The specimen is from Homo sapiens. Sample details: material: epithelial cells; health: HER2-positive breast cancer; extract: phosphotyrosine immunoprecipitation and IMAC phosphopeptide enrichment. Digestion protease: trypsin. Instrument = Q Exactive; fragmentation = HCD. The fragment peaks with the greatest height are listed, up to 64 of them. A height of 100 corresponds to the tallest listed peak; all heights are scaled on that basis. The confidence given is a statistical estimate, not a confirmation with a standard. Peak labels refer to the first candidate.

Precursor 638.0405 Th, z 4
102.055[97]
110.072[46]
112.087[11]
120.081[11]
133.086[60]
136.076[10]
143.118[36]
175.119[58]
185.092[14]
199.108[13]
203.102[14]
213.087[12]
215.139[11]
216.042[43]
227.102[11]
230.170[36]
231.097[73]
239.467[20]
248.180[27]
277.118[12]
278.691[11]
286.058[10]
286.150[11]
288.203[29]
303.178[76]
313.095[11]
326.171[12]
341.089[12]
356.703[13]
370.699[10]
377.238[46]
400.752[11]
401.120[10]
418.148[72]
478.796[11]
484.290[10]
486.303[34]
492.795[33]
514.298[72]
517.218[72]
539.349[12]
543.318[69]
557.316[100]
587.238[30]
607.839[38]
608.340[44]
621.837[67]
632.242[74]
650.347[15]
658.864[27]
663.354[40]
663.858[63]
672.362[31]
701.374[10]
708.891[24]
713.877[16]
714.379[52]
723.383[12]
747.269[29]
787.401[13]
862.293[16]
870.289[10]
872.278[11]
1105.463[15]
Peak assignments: 102.06 = E immonium, 112.09 = R-NH3 immonium, 120.08 = F immonium, 136.08 = Y immonium, 175.12 = y1, 185.09 = int(PS), 203.10 = int(TT), 213.09 = int(ET-H2O), 216.04 = Y(ph) immonium, 230.17 = tag ion, 231.10 = int(ET), 278.69 = b3(2+), 400.75 = b5(2+), 401.12 = y2-NH3, 418.15 = y2, 492.80 = b7(2+), 517.22 = y3, 539.35 = b3-NH3, 557.32 = b8(2+), 621.84 = b9(2+), 632.24 = y4, 663.35 = b10-H2O(2+), 663.86 = b10-H2O(2+)+i, 672.36 = b10(2+), 713.88 = b11-H2O(2+), 747.27 = y5, 787.40 = b12(2+), 862.29 = y6
Putative peptide: [+229.1629]-GIRPFPSEETTENDDDVY[+79.9663]R
Match confidence: secure
Runners-up: none close
Modified residues: a TMT 6/10/11-plex tag on the N-terminus and phosphorylation on Y18 | Molecular formula: C103[13C]4H163N27[15N]O42P | Monoisotopic mass: 2548.1322 Da | Mass error: +0.3 ppm | Intensity explained: 53% | Backbone bonds with an ion: 13 of 18 | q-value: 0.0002 | Protein match: Guanine nucleotide exchange factor VAV2 (VAV2, P52735)